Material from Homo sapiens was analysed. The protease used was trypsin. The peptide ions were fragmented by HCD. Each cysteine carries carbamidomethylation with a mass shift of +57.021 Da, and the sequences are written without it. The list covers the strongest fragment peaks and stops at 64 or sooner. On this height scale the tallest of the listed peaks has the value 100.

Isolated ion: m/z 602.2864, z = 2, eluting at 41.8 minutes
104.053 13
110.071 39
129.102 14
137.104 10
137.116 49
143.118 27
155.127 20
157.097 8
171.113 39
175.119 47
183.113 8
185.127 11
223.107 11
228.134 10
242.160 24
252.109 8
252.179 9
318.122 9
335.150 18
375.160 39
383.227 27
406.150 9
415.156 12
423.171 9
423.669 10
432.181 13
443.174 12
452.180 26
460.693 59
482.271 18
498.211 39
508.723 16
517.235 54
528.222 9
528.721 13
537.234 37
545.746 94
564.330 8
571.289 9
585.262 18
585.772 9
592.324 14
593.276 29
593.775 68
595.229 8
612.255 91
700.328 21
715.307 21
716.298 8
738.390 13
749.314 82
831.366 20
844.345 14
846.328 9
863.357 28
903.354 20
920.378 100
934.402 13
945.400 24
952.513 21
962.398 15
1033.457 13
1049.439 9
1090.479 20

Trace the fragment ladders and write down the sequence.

The precursor has m/z 602.2864 and charge 2+, which gives a neutral mass of 1202.558 Da.

Take water plus a proton (19.018) as the start and read the y series from the C-terminus:
y1 175.119: +156.101 = R
y2 335.150: +160.031 = C(+57.02)
y3 498.211: +163.061 = Y
y4 612.255: +114.044 = N
y5 749.314: +137.059 = H
y6 863.357: +114.043 = N
y7 920.378: +57.021 = G
y8 1033.457: +113.079 = L/I
y9 1090.479: +57.022 = G
From the final y ion to the whole peptide (MH+): 113.09 = L/I

Here is the b series, read from the N-terminus and starting from a proton (1.007):
b2 171.113: +170.106 = a gap, perhaps A + V, or G + L/I
b? 592.324: +421.211 = an unresolved gap

matched_peptide = LGLGNHNYCR; calculated_mass = 1202.561 Da. These steps cannot tell L from I.

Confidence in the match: 0.99
Peak identities:
y7	920.378
y9 2+	545.746
y4	612.255
y5	749.314
parent-NH3 2+	593.775
y7 2+	460.693
y8 2+	517.235
y1	175.119
b2	171.113
y3	498.211
y5 2+	375.160
immonium H	110.071
y9-NH3 2+	537.234
parent-H2O 2+	593.276
y6	863.357
a2	143.118
y7-NH3 2+	452.180
y9	1090.479
y7-NH3	903.354
y2	335.150
y8-NH3 2+	508.723
b6	592.324
y6 2+	432.181
y8	1033.457
y6-NH3 2+	423.669
int(GLG)	228.134
int(GNHN)	423.171
y6-NH3	846.328
y2-NH3	318.122
int(NH)	252.109
y4-NH3	595.229